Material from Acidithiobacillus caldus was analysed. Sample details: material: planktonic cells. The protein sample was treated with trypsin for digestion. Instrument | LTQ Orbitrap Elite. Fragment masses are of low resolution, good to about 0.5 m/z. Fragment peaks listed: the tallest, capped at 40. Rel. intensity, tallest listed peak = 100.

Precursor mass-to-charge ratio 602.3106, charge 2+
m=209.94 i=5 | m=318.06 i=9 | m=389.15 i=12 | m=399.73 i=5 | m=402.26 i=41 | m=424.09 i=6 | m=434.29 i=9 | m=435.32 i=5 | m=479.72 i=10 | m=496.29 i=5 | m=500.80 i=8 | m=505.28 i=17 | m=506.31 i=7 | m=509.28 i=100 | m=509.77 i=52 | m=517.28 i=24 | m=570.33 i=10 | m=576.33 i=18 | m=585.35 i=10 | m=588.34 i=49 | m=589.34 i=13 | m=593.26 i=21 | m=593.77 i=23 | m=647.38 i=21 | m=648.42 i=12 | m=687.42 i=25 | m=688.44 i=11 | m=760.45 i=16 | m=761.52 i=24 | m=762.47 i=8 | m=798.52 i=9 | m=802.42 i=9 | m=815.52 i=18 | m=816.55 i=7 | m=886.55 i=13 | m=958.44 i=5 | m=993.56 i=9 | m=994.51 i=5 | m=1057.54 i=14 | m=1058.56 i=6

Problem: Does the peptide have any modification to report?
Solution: No, none.

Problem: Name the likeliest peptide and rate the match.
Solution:
#1 ADMAQVADRVK | near certain

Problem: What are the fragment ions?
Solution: 318.06 = b3; 389.15 = b4; 402.26 = y3; 479.72 = b9++; 509.28 = y9++; 517.28 = b5 or y4; 570.33 = y5-H2O; 588.34 = y5; 589.34 = y5 iso1; 593.26 = parent-H2O++; 687.42 = y6; 688.44 = y6 iso1; 798.52 = y7-NH3; 802.42 = b8; 815.52 = y7; 816.55 = y7 iso1; 886.55 = y8; 958.44 = b9; 1057.54 = b10; 1058.56 = b10 iso1

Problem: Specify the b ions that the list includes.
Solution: b3, b4, b8, b9 and b10.

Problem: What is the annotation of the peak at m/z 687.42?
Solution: The annotation at m/z 687.42 is y6, which stands for the last 6 residues (VADRVK), charge 1+.

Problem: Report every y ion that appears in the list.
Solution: y3, y5, y6, y7, y8 and y9.